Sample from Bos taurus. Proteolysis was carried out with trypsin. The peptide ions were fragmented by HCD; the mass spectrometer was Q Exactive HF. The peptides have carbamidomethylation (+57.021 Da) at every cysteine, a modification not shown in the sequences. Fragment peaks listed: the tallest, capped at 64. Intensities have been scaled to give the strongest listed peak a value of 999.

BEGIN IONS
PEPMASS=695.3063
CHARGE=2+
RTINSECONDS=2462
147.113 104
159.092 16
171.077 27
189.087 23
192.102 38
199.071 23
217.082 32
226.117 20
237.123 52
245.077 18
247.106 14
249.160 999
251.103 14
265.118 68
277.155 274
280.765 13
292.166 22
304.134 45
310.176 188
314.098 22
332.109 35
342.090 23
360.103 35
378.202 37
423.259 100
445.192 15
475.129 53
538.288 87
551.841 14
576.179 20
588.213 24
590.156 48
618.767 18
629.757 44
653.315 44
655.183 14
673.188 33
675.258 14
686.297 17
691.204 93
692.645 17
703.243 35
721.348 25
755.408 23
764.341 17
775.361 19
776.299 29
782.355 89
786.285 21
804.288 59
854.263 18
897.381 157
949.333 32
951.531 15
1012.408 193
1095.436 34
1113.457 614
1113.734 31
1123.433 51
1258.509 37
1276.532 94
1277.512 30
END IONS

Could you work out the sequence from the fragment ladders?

A precursor at m/z 695.3063 with charge 2+ means a neutral mass of 1388.598 Da.

y series, C-terminal residue first, counted from water plus a proton (19.018):
y1 147.113: +128.095 = K
y2 310.176: +163.063 = Y
y3 423.259: +113.083 = L/I
y4 538.288: +115.029 = D
y5 653.315: +115.027 = D
y6 782.355: +129.040 = E
y7 897.381: +115.026 = D
y8 1012.408: +115.027 = D
y9 1113.457: +101.049 = T
y10 1276.532: +163.075 = Y
Step from the last y ion to MH+: 113.07 = L/I

b series, read from the N-terminus, starting from a proton (1.007):
b2 277.155: +276.148 = possibly L/I + Y
b3 378.202: +101.047 = T

The peptide assignment is LYTDDEDDIYK, for which the calculated mass is 1388.598 Da. The mass differences alone cannot distinguish L from I.

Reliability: secure, 99%
What each peak is: {"y1": 147.113, "y2": 310.176, "y3": 423.259, "y4": 538.288, "y5": 653.315, "y6": 782.355, "y7": 897.381, "y8": 1012.408, "y9": 1113.457, "y10": 1276.532, "b2": 277.155, "b3": 378.202, "y2-H2O": 292.166, "y6-H2O": 764.341, "y9-H2O": 1095.436, "y10-H2O": 1258.509, "y10-H2O^2+": 629.757, "b8-H2O": 949.333, "a2": 249.160, "parent-H2O^2+": 686.297, "TD-CO internal": 189.087, "TD-H2O internal": 199.071, "TD internal": 217.082, "YT-CO internal": 237.123, "DE internal": 245.077, "YT-H2O internal": 247.106, "YT internal": 265.118, "TDD-H2O internal": 314.098, "TDD internal": 332.109, "DDE-H2O internal": 342.090, "DDE internal": 360.103, "DDED internal": 475.129}